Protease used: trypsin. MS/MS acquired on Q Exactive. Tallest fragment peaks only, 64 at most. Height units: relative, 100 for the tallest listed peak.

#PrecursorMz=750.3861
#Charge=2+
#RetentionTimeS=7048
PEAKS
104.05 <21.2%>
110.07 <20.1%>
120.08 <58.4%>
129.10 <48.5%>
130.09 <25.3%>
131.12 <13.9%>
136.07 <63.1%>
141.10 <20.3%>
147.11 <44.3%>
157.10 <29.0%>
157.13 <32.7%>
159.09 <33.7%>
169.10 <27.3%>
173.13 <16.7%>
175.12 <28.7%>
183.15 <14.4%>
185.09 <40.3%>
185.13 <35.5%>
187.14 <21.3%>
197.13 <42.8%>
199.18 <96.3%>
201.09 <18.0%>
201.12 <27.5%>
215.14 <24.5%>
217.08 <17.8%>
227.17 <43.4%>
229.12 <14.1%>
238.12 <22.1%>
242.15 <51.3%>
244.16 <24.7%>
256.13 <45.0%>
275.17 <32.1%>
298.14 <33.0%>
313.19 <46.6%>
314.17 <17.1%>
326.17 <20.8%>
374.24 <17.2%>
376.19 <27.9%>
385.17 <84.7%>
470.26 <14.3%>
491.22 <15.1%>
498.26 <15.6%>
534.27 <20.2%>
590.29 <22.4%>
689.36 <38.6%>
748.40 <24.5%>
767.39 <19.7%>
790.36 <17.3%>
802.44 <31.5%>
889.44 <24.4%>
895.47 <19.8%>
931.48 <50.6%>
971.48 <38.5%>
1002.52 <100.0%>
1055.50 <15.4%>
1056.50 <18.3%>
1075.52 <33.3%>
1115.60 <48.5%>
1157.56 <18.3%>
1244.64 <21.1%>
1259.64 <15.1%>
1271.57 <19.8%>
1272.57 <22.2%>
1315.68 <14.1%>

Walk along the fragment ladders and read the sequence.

Precursor m/z = 750.3861, charge = 2+, neutral mass = 1498.758 Da.

y fragments, read from the C-terminus, starting with one water and one proton (19.018):
y1 175.12: +156.10 = R
y3 376.19: +201.07 = possibly N + S
y4 491.22: +115.03 = D
y5 590.29: +99.07 = V
y6 689.36: +99.07 = V
y7 802.44: +113.08 = L/I
y8 931.48: +129.04 = E
y9 1002.52: +71.04 = A
y10 1115.60: +113.08 = L/I
y11 1244.64: +129.04 = E
y12 1315.68: +71.04 = A
Step from the final y ion to the whole peptide (MH+): 184.08 = possibly P + S

b series, read from the N-terminus, starting from a proton (1.007):
b2 185.09: +184.08 = possibly P + S
b3 256.13: +71.04 = A
b4 385.17: +129.04 = E
b5 498.26: +113.09 = L/I

Reading, N- to C-terminus: <184.08>AELAELVVD<201.07>R (unresolved stretches are given as masses). Any L could be I.

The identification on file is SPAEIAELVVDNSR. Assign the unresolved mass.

184.08 Da is SP, whose residues add up to 184.085.
201.07 Da is NS, whose residues add up to 201.075.
The whole peptide comes to 1498.763 Da, against 1498.758 measured.

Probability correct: 0.99
Explained peaks:
175.12,y1
376.19,y3
491.22,y4
590.29,y5
689.36,y6
802.44,y7
931.48,y8
1002.52,y9
1115.60,y10
1244.64,y11
1315.68,y12
185.09,b2
256.13,b3
385.17,b4
498.26,b5
238.12,b3-18
157.10,a2
470.26,a5
298.14,int. PAE
314.17,int. AEI
Likely also present: LQALWVTC[Carbamidomethyl]DGLPK (2+, m/z 750.90): y1 147.11, b2 242.15, y2 244.16, b3 313.19, y8 889.44, y9 1075.52, y11 1259.64